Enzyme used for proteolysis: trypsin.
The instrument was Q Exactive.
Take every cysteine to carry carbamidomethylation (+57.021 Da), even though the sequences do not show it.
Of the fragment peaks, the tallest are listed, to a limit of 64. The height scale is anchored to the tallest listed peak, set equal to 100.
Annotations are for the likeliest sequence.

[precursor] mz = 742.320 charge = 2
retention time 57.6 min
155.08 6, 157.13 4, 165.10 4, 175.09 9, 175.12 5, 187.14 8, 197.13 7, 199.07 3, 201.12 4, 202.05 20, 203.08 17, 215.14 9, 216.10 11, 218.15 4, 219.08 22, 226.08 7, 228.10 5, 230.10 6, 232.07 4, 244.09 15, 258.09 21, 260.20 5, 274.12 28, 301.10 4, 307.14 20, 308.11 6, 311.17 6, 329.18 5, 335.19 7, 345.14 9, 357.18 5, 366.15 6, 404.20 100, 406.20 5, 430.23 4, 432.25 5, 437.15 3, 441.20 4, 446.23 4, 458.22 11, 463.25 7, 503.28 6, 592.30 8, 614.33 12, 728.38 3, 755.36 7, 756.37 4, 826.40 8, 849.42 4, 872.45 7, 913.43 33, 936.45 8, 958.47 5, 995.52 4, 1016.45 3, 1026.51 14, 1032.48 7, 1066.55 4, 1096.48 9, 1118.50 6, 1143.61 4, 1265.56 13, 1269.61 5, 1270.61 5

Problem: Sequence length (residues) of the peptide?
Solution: Length: 12 residues.

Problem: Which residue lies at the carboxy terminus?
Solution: That is lysine (K).

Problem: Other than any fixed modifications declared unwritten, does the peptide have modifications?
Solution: Yes, this peptide has oxidation on M2.

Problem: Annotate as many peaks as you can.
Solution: 404.20 = y_3, 219.08 = b_2, 307.14 = y_2, 1265.56 = y_10, 614.33 = y_5, 345.14 = ETN internal, 1118.50 = y_9, 155.08 = b_2-CH4SO, 366.15 = b_3, 958.47 = y_8, 728.38 = y_6, 437.15 = FCE internal, 1016.45 = b_9-CH4SO

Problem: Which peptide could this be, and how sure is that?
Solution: AM(ox)FCETNPIPCK (confidence 0.99)

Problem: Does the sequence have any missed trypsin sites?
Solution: Missed sites: 0.

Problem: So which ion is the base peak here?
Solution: You are looking at y_3 at m/z 404.20, which corresponds to the last 3 residues (PCK), charge 1+.